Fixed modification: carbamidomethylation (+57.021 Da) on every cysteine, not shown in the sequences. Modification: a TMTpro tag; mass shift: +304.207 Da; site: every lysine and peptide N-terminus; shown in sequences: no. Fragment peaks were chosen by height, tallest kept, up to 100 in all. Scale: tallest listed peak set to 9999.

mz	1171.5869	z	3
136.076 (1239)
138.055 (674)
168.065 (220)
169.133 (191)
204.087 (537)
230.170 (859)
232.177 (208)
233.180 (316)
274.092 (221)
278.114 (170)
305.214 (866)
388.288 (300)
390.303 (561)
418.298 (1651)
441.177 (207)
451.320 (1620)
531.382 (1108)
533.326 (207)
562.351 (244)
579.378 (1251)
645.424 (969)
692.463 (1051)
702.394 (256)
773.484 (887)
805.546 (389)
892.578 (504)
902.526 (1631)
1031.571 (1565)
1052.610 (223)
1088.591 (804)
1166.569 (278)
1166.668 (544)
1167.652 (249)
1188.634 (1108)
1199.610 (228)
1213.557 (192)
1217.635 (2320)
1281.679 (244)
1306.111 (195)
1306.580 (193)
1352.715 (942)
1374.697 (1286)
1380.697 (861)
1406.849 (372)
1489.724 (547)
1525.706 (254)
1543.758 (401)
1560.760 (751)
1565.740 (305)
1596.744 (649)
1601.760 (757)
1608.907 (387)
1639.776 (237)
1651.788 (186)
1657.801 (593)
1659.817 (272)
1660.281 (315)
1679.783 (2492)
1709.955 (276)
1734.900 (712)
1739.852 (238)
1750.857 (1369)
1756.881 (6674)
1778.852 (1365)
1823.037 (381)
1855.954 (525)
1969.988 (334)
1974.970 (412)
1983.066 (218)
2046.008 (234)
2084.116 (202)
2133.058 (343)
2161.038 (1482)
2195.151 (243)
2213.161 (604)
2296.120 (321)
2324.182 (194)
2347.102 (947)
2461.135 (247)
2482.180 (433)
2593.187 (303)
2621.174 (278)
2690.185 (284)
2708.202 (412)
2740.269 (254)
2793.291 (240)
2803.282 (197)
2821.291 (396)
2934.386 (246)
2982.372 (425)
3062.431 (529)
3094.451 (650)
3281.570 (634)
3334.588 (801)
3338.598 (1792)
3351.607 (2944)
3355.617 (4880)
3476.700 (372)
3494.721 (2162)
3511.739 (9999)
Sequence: LLNQEEGEYYNVPVADADNCSLLQK with a sodium ion in place of a proton (+21.982 Da) (unlocalised)
Confidence in the match: 90%
Organism: Rattus norvegicus; Neutral mass: 3511.739 Da
Explained peaks: 1756.881 b12 | 1217.635 b8 | 418.298 b1 | 902.526 b5 | 451.320 y1 | 1031.571 b6 | 2161.038 b16 | 579.378 y2 | 136.076 imm Y | 531.382 b2 | 692.463 y3 | 645.424 b3 | 2347.102 b18 | 1352.715 y9 | 773.484 b4 | 305.214 whole tag | 1380.697 b9 | 1088.591 b7 | 1560.760 y11 | 1657.801 b11 | 390.303 a1 | 1489.724 y10 | 3062.431 b24 | 1855.954 y14 | 892.578 y5 | 2482.180 y19 | 2982.372 y23 | 2708.202 b21 | 1543.758 b10 | 2821.291 b22 | 805.546 y4 | 2133.058 y16 | 1969.988 y15 | 2296.120 y17 | 2593.187 a20 | 2690.185 b21-H2O | 2621.174 b20 | 1659.817 y12 | 2740.269 y21 | 2461.135 b19 | 2934.386 b23 | 1281.679 y8 | 562.351 y2-NH3 | 2793.291 a22 | 1739.852 b12-NH3 | 1052.610 y6 | 441.177 YYN internal | 2803.282 b22-H2O | 1306.111 y20²⁺ | 278.114 YN internal

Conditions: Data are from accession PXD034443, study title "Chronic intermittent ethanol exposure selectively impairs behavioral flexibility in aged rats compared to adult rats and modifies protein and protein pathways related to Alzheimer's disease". organism=Rattus norvegicus. Conditions of this sample: material: hippocampus; time: young adult (8 weeks old at start); tmt mix: ethanol gavage and water gavage rats; fraction: 21. Proteins were digested with trypsin. The spectra were recorded on Q Exactive HF.